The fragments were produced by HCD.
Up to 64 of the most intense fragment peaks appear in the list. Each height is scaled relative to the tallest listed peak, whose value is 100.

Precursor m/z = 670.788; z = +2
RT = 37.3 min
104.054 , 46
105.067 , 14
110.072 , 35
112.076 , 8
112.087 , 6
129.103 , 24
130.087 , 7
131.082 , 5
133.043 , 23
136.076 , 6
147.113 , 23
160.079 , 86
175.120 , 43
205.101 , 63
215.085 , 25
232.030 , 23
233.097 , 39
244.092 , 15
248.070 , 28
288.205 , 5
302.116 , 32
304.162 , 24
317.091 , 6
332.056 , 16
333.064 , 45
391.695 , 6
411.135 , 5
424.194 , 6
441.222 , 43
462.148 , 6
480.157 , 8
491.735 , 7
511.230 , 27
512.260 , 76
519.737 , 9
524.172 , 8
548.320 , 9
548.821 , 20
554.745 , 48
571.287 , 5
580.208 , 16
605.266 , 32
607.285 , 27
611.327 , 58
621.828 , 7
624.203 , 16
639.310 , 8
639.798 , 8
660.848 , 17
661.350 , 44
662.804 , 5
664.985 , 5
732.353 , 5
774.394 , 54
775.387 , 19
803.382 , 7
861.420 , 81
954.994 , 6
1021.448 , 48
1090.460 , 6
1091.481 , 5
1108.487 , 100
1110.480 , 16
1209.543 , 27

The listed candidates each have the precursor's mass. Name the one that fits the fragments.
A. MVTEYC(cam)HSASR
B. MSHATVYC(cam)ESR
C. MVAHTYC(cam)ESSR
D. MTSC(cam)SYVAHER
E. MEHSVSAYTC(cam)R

D

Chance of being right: 0.99
Marked peaks: 1108.487: y9 | 861.420: y7 | 512.260: y4 | 205.101: a2 | 611.327: y5 | 774.394: y6 | 554.745: y9++ | 1021.448: y8 | 104.054: M immonium | 175.120: y1 | 441.222: y3 | 233.097: b2 | 110.072: H immonium | 605.266: y10++ | 302.116: b3-H2O | 248.070: SC(cam) internal | 1209.543: y10 | 511.230: y8++ | 215.085: b2-H2O | 304.162: y2 | 133.043: C(cam) immonium | 480.157: b4 | 1090.460: y9-H2O | 462.148: b4-H2O | 112.087: R-NH3 immonium | 136.076: Y immonium | 424.194: y3-NH3 | 411.135: C(cam)SY internal